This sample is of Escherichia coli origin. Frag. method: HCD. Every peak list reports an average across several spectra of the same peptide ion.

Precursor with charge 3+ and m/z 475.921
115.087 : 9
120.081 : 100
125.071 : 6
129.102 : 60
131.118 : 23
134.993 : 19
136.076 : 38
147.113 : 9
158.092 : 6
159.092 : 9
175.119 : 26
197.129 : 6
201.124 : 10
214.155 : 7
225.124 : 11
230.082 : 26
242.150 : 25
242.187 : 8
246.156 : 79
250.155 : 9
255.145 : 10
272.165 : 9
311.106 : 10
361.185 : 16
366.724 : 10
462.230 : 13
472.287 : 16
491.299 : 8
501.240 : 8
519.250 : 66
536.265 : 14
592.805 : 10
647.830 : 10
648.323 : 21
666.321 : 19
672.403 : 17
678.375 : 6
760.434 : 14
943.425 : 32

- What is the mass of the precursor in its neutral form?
  Using (m/z − 1.00728) × 3, the mass is 1424.741 Da.

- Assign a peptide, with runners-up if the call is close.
  LQLKGGYFGTDAR
Est. probability: 99%

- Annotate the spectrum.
  120.081 imm. F; 246.156 y2; 519.250 y5; 136.076 imm. Y; 943.425 y9; 175.119 y1; 242.150 b2; 666.321 y6; 361.185 y3; 536.265 y10^2; 760.434 b7; 462.230 y4; 225.124 b2-NH3; 592.805 y11^2; 647.830 y12-H2O^2; 501.240 y5-H2O; 242.187 LK internal; 214.155 a2; 158.092 y1-NH3

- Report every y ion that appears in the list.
  y1, y2, y3, y4, y5, y6, y9, y10 and y11.

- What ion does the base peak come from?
  m/z 120.081 is identified as imm. F, representing the immonium ion of phenylalanine.